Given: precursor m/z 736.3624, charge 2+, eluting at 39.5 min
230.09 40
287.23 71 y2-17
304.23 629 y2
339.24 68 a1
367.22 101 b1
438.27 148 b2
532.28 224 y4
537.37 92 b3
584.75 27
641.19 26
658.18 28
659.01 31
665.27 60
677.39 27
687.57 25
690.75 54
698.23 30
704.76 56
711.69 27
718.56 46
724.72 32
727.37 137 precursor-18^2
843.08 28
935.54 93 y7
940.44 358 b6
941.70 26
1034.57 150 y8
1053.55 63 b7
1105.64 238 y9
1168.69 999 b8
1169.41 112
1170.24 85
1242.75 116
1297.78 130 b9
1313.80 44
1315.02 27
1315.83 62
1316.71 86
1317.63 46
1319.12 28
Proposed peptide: (+229.16)-HAVQC(+57.02)DIDER, probability 0.99
Elemental formula: C57[13C]4H99N18[15N]O21S | Error: +1.0 ppm | Bond coverage: 7 of 9 | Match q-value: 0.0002 | From protein: Spermidine synthase (PAPYR_4153, A0ABQ8UKM0) | Neutral mass: 1470.710 Da

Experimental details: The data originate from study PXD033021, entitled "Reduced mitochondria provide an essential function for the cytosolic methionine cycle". Species of origin: Paratrimastix pyriformis. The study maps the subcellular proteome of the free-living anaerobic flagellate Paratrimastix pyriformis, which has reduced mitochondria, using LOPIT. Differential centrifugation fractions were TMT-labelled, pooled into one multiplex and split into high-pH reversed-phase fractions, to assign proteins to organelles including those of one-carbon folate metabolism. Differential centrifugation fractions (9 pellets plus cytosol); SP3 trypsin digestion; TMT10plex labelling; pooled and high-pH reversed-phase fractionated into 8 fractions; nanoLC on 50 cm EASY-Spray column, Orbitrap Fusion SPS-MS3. The sample: material: cells; tmt channels: differential centrifugation subcellular fractions (LOPIT). Protease: trypsin. Fragmentation was carried out by CID, with Orbitrap Fusion as the instrument. Fragment m/z values are accurate only to about 0.5.